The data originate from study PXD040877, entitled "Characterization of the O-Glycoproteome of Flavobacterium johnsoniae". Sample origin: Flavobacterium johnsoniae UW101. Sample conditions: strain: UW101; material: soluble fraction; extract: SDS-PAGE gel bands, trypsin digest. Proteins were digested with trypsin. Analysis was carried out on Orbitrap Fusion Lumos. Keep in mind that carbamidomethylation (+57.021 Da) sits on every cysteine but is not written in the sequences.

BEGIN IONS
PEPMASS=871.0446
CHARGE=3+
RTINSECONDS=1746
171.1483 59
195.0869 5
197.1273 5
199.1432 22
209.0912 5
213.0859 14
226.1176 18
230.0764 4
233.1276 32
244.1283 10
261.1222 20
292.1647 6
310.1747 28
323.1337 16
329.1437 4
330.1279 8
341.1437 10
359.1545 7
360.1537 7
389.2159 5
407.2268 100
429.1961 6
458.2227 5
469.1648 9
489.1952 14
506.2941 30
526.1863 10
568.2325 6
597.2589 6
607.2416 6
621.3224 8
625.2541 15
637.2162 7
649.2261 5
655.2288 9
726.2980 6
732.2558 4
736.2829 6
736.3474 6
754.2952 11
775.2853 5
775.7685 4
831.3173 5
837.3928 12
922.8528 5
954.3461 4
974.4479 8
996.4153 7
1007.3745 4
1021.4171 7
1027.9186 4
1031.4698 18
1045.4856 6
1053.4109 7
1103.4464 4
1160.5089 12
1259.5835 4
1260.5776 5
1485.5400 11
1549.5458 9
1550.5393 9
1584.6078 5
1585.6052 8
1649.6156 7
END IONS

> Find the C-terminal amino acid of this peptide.
Lysine, symbol K.

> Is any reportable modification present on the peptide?
Yes, it carries deamidation on N3 and oxidation on M11.

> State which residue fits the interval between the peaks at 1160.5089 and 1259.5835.
Gap 99.0746: valine (V), residue mass 99.0684.

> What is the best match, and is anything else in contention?
1) VVN(+0.98)DKPDFECM(+15.99)VEGHTDDVPYK, probability 0.95

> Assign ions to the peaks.
mz,ion
171.1483,a2
195.0869,int. GH
197.1273,int. VP
199.1432,b2
213.0859,int. PD
233.1276,int. PY-CO
244.1283,int. DK
261.1222,int. PY
292.1647,y2-H2O
310.1747,y2
330.1279,int. VN(+0.98)D
359.1545,int. N(+0.98)DK
360.1537,int. PDF
389.2159,y3-H2O
407.2268,y3
429.1961,b4
458.2227,int. VN(+0.98)DK
469.1648,int. HTDD
489.1952,int. PDFE
506.2941,y4
621.3224,y5
649.2261,int. PDFEC
736.3474,y6
837.3928,y7
974.4479,y8
1027.9186,y17++
1031.4698,y9
1045.4856,b9
1053.4109,b18++
1160.5089,y10
1259.5835,y11
1260.5776,y11 13C

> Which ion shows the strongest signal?
m/z 407.2268 is identified as y3, representing the last 3 residues (PYK), charge 1+.

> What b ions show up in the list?
b2, b4, b9 and b18.